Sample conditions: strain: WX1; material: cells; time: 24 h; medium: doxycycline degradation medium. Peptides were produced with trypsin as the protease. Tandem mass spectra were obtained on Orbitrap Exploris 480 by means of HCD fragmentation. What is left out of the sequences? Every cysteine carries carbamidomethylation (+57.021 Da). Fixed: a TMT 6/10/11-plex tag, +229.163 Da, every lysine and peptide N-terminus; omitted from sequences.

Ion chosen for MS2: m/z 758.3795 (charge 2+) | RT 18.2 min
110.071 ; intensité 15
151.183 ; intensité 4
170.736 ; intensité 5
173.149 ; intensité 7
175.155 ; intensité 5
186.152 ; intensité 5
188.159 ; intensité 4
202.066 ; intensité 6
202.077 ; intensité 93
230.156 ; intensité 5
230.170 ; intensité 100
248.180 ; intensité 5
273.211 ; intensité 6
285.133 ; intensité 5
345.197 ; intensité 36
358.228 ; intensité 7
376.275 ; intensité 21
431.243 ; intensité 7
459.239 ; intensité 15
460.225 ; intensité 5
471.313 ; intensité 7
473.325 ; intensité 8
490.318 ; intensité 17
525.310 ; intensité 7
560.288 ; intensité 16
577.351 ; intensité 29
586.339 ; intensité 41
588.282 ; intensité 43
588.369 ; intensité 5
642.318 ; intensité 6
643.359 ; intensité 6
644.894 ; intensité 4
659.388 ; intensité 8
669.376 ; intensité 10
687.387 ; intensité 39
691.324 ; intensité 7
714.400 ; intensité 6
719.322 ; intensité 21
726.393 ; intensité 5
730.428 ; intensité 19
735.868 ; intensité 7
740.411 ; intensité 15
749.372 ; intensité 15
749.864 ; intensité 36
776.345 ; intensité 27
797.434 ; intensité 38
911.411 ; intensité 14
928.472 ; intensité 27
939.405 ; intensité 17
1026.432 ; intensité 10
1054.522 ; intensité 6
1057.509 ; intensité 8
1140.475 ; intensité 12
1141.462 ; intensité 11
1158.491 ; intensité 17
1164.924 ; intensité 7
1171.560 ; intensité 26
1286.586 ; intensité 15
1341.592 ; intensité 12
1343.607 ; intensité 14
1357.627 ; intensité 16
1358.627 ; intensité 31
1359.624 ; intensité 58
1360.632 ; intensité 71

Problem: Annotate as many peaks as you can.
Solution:
y1+ +K	376.275
y2+ +N	490.318
y3+ +S	577.351
y4+ +Y	740.411
y5+ +G	797.434
y6+ +M	928.472
y7+ +E	1057.509
y8+ +N	1171.560
b1+ +D	345.197
b2+ +N	459.239
b3+ +E	588.282
b4+ +M	719.322
b5+ +G	776.345
b6+ +Y	939.405
b7+ +S	1026.432
b8+ +N	1140.475
a2+	431.243
a3+	560.288
a4+	691.324
a6+	911.411
p-H2O++	749.372
p-NH3++	749.864
tag ion	230.170

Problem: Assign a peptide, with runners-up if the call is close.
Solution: DNEMGYSNK
Certainty: firm, 99%

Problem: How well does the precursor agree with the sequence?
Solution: With a calculated m/z of 758.3793, the error comes to +0.2 ppm.